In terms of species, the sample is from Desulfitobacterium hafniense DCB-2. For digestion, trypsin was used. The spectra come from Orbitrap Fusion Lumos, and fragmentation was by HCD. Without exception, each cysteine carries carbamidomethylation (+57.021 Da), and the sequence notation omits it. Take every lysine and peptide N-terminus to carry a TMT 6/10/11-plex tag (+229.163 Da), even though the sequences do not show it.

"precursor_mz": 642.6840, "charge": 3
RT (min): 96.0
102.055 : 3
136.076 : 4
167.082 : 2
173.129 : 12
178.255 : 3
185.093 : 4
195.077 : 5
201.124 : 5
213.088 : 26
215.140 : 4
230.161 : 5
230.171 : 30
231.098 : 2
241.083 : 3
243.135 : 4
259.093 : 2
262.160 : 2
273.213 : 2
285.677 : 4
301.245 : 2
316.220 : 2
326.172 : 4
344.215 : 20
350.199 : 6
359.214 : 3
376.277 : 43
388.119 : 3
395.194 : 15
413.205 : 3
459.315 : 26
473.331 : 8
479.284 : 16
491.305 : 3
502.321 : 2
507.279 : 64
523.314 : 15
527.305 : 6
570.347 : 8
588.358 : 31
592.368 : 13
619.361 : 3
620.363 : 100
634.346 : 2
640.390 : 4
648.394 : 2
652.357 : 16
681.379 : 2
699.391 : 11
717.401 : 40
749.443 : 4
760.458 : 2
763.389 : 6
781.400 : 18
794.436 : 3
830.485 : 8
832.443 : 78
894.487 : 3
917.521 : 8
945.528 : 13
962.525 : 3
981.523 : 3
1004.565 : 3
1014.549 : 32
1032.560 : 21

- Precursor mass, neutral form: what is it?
  (m/z − 1.00728) × 3 = 1925.030 Da.

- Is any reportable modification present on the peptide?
  Yes. To be listed: oxidation on M11.

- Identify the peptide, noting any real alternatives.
  NYLPDLSIEEM[Oxidation]K
Reliability: secure

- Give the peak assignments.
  {"102.055": "imm. E", "136.076": "imm. Y", "173.129": "int LS-CO", "185.093": "int PD-CO", "201.124": "int LS", "213.088": "int PD", "215.140": "int IE-CO", "230.161": "y2-CH4SO^2", "230.171": "tag ion", "231.098": "int EE-CO", "241.083": "int EE-H2O", "243.135": "int IE", "259.093": "int EE", "262.160": "y2^2", "316.220": "a1", "326.172": "int LPD", "344.215": "b1", "376.277": "y1", "413.205": "int PDLS", "459.315": "y2-CH4SO", "479.284": "a2", "507.279": "b2", "523.314": "y2", "588.358": "y3-CH4SO", "592.368": "a3", "620.363": "b3", "634.346": "y3-H2O", "652.357": "y3", "717.401": "y4-CH4SO", "763.389": "y4-H2O", "781.400": "y4", "830.485": "y5-CH4SO", "832.443": "b5", "894.487": "y5", "917.521": "y6-CH4SO", "945.528": "b6", "981.523": "y6", "1004.565": "a7", "1014.549": "b7-H2O", "1032.560": "b7"}